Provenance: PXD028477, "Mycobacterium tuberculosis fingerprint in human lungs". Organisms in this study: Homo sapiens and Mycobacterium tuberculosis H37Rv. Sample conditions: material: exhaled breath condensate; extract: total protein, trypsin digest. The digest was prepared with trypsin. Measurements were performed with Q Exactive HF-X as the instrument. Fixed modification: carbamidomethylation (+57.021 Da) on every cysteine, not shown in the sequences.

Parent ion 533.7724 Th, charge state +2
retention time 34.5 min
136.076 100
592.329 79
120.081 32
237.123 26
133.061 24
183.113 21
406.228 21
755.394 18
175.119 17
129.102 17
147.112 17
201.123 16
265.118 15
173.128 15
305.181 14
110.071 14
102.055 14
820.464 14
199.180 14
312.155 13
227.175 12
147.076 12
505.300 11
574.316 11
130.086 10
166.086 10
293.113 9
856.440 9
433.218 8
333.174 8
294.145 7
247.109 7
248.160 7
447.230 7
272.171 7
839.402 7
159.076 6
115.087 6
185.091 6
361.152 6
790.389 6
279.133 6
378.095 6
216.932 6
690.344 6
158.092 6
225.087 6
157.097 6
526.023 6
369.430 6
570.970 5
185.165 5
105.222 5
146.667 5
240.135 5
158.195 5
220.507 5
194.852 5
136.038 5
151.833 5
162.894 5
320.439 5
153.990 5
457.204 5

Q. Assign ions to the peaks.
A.
- y1, 147.112
- y2, 248.160
- y3, 305.181
- y4, 406.228
- y5, 505.300
- y6, 592.329
- y7, 755.394
- y8, 856.440
- b3, 312.155
- y1-H2O, 129.102
- y1-NH3, 130.086
- y6-H2O, 574.316
- b3-H2O, 294.145
- b4-H2O, 457.204
- a2, 183.113
- internal-TG, 159.076
- internal-VT-CO, 173.128
- internal-VT, 201.123
- internal-TY-CO, 237.123
- internal-TY-H2O, 247.109
- internal-TY, 265.118
- imm. Y, 136.076

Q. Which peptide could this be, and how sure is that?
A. [Gln->pyro-Glu]-QVTYSVTGTK, almost certain

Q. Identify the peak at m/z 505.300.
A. m/z 505.300, ion y5, the last 5 residues (VTGTK), charge 1+.